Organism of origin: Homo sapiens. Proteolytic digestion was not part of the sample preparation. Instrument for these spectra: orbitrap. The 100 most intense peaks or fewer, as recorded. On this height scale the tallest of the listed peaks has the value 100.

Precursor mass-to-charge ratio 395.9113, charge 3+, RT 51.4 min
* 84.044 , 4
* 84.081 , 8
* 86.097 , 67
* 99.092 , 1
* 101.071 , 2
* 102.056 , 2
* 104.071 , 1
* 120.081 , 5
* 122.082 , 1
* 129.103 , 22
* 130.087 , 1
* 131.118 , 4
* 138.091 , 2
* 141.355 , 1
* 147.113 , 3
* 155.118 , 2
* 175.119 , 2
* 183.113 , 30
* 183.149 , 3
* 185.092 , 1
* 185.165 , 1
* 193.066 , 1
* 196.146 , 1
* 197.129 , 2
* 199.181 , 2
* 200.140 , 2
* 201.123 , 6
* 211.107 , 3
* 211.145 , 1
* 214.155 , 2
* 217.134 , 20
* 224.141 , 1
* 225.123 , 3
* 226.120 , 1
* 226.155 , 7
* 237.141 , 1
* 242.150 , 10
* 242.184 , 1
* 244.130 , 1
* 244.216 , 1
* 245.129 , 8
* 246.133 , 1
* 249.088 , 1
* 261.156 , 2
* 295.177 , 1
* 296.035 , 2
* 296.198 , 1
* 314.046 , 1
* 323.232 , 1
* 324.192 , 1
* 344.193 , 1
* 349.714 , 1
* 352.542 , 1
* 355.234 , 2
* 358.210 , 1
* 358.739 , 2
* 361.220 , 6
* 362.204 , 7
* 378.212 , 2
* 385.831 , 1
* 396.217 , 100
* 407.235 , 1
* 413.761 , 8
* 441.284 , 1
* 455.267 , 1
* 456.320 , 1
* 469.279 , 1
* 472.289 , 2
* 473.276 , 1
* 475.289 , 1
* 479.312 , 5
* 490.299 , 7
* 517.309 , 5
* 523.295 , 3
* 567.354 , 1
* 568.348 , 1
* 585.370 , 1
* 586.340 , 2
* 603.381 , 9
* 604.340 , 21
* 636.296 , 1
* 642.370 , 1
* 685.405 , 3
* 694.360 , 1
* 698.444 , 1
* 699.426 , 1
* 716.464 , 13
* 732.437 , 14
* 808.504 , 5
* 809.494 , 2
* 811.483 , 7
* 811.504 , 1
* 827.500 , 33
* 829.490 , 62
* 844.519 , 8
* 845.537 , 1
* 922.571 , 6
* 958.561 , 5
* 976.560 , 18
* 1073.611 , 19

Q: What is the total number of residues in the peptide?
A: A total of 10 residues.

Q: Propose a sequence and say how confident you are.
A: EVIQLIKTNK - confident, 99%

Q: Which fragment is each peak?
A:
mz,ion
84.044,imm E-H2O
84.081,imm K-NH3
86.097,imm L/I
101.071,imm Q
102.056,a1+
129.103,y1-H2O+
130.087,y1-NH3+
147.113,y1+
201.123,a2+
211.107,b2-H2O+
237.141,y4-NH3++
244.130,y2-NH3+
261.156,y2+
324.192,b3-H2O+
344.193,y3-H2O+
355.234,int IQL
358.739,y6++
362.204,y3+
413.761,y7-H2O++
456.320,int LIKT
472.289,y4-H2O+
473.276,y4-NH3+
479.312,y8++
490.299,y4+
585.370,y5-H2O+
603.381,y5+
698.444,y6-H2O+
699.426,y6-NH3+
716.464,y6+
827.500,y7-NH3+
844.519,y7+

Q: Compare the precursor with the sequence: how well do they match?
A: Theory gives m/z 395.9116; the error is then -0.7 ppm.